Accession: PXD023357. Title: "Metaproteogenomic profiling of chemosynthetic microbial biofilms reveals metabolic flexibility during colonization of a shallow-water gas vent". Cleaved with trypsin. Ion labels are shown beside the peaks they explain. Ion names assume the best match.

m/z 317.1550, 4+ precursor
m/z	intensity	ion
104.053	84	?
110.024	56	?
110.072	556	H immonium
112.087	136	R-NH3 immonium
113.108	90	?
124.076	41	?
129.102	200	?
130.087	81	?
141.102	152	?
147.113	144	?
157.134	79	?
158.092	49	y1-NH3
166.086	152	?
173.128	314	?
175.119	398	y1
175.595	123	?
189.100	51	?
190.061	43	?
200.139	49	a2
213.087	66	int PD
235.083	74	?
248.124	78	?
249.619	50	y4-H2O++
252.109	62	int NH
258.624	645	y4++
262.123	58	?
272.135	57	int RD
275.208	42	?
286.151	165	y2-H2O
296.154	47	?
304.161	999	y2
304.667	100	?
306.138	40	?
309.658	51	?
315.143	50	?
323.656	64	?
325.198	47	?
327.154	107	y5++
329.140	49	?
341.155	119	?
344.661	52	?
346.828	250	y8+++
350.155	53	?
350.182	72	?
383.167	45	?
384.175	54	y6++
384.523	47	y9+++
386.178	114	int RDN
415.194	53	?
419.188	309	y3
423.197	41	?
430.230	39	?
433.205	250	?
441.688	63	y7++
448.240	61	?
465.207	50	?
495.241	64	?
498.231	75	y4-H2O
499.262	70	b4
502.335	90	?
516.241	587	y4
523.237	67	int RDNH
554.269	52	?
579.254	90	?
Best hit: NLRDNHPDER
Estimated confidence: 0.99
Calculated mass: 1264.5909 Da; Error: +0.0 ppm; Matched intensity: 59%; Bonds covered: 9 of 9; Order not shown by the fragments: none